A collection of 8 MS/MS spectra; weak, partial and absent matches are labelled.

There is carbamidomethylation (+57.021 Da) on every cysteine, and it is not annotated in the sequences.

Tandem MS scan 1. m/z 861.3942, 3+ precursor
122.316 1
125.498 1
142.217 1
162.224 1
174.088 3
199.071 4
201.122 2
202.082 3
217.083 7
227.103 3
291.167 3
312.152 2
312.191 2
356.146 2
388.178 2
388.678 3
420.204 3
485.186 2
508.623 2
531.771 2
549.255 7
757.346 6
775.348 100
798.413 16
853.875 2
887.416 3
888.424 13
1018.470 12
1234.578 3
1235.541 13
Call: NSPLTNIM[Oxidation]MSELSEMIPEEEGSK, probability 65%; alternatively NSPLTNIMM[Oxidation]SELSEMIPEEEGSK, probability 20%
The doubt is over which residue is modified.
Peak assignments (first sequence): {"174.088": "a2", "199.071": "internal-SE-H2O", "201.122": "internal-LS", "202.082": "b2", "217.083": "internal-SE", "227.103": "internal-PE", "291.167": "y3", "312.191": "internal-PLT", "356.146": "internal-PEE", "388.178": "y7 2+", "420.204": "y4", "485.186": "internal-PEEE", "549.255": "y5", "757.346": "y7-H2O", "775.348": "y7", "887.416": "b8", "888.424": "y8", "1018.470": "b9", "1234.578": "y22 2+", "1235.541": "y11"}

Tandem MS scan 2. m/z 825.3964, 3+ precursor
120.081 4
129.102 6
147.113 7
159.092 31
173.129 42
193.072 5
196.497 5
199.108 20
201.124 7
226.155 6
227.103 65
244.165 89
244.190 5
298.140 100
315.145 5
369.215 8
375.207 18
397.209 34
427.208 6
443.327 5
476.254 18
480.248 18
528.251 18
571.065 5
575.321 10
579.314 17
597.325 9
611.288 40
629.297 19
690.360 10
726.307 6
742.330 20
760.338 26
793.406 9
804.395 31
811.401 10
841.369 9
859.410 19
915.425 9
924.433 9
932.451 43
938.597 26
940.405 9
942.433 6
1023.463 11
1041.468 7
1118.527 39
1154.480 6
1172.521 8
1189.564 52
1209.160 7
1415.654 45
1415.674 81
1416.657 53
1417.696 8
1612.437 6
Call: SLPEAVMTMVPEAWQNDVTMPK, probability 99%
Peak assignments: {"129.102": "y1-H2O", "147.113": "y1", "159.092": "imm. W", "173.129": "a2", "199.108": "internal-PE-CO", "201.124": "b2", "226.155": "y2-H2O", "227.103": "internal-PE", "244.165": "y2", "298.140": "internal-PEA", "315.145": "internal-WQ", "375.207": "y3", "397.209": "internal-PEAV", "476.254": "y4", "480.248": "b5-H2O", "528.251": "internal-PEAVM", "575.321": "y5", "579.314": "b6-H2O", "597.325": "b6", "629.297": "internal-PEAVMT", "690.360": "y6", "804.395": "y7", "811.401": "b8-H2O", "915.425": "y8-NH3", "932.451": "y8", "942.433": "b9-H2O", "1118.527": "y9", "1189.564": "y10", "1415.654": "y12", "1416.657": "y12 M+1"}

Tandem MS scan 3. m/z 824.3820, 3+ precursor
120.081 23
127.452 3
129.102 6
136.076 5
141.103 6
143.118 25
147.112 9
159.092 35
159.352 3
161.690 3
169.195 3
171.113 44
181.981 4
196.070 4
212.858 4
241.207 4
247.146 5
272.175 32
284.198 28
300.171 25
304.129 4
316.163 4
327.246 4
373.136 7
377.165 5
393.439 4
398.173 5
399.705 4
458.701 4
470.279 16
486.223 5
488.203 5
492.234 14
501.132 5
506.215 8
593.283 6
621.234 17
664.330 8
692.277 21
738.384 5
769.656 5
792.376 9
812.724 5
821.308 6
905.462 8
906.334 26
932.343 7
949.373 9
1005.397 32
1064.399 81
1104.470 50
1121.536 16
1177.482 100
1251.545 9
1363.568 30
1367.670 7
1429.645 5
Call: KESDESDDVVFVSEIQATSEEK, probability 90%
Peak assignments: {"120.081": "imm. F", "129.102": "y1-H2O", "147.112": "y1", "492.234": "y4", "593.283": "y5", "792.376": "y7", "905.462": "y8", "906.334": "b8", "1005.397": "b9", "1104.470": "b10", "1121.536": "y10", "1251.545": "b11", "1367.670": "y12"}

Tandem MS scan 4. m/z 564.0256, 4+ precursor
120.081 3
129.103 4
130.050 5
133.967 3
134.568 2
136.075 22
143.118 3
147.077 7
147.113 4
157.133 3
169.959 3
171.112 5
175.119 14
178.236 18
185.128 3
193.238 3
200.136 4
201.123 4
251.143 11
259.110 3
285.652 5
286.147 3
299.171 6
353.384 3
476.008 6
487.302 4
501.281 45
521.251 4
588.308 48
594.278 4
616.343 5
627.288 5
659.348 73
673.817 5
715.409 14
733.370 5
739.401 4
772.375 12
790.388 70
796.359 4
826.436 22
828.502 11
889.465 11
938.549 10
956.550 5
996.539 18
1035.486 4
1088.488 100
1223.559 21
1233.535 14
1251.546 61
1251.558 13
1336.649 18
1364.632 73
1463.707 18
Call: RKLETDDDDYLVMASPTQR, probability 90%
Peak assignments: {"136.075": "imm. Y", "175.119": "y1", "251.143": "y4 2+", "285.652": "y5-H2O 2+", "286.147": "y2-NH3", "501.281": "y4", "588.308": "y5", "659.348": "y6", "673.817": "b11-H2O 2+", "772.375": "y7-H2O", "790.388": "y7", "889.465": "y8", "1088.488": "b9", "1223.559": "a10", "1233.535": "b10-H2O", "1251.546": "b10", "1364.632": "b11", "1463.707": "b12"}

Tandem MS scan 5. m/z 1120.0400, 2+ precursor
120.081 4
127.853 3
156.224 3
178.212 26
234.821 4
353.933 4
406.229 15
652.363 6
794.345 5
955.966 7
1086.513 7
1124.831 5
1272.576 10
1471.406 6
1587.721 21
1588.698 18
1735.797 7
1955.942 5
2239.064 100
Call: TLDQLERDDGELSDFVSTAK, probability 60%
Peak assignments: {"120.081": "imm. F", "406.229": "y4", "652.363": "y6", "794.345": "b14 2+", "1086.513": "b9", "1272.576": "b11", "1587.721": "b14", "2239.064": "precursor"}

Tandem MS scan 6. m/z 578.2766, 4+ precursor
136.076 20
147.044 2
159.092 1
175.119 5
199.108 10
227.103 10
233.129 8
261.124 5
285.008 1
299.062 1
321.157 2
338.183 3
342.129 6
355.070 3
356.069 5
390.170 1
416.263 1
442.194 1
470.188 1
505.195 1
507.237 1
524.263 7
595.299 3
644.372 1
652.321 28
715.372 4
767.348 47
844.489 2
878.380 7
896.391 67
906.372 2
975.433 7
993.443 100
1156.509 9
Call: AFHQQAGESNDSGHSLLDLQR, probability 90%
Peak assignments: {"175.119": "y1", "416.263": "y3", "524.263": "y14 3+", "644.372": "y5", "652.321": "y18 3+", "844.489": "y7"}

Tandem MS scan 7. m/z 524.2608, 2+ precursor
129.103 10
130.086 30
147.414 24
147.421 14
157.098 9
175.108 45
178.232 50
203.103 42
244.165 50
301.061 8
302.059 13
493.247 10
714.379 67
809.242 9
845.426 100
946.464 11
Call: TTMENNLPK, probability 99%
Peak assignments: {"129.103": "y1-H2O", "130.086": "y1-NH3", "175.108": "a2", "203.103": "b2", "244.165": "y2", "714.379": "y6", "845.426": "y7", "946.464": "y8"}

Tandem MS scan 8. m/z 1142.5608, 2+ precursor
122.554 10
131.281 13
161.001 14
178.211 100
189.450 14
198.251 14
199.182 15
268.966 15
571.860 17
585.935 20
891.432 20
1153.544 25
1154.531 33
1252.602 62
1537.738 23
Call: LLEYDIDAVVFDEQSPFQR, probability 60%
Peak assignments: {"199.182": "a2", "891.432": "y7", "1153.544": "y9", "1252.602": "y10", "1537.738": "y13"}

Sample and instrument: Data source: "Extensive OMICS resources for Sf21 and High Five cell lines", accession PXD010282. Organisms in this study: Spodoptera frugiperda and Trichoplusia ni. Cell pellets lysed by sonication in RapiGest, reduced/alkylated, TCA precipitated, LysC/trypsin digested, HLB desalted, offline high-pH RP fractionation into 10 pooled fractions; nanoLC-MS/MS DDA HCD on Orbitrap Fusion Lumos. The peptides come from proteins digested with trypsin. These are deconvoluted peaks, so an ion of higher charge, the precursor included, can appear at its 1+ m/z.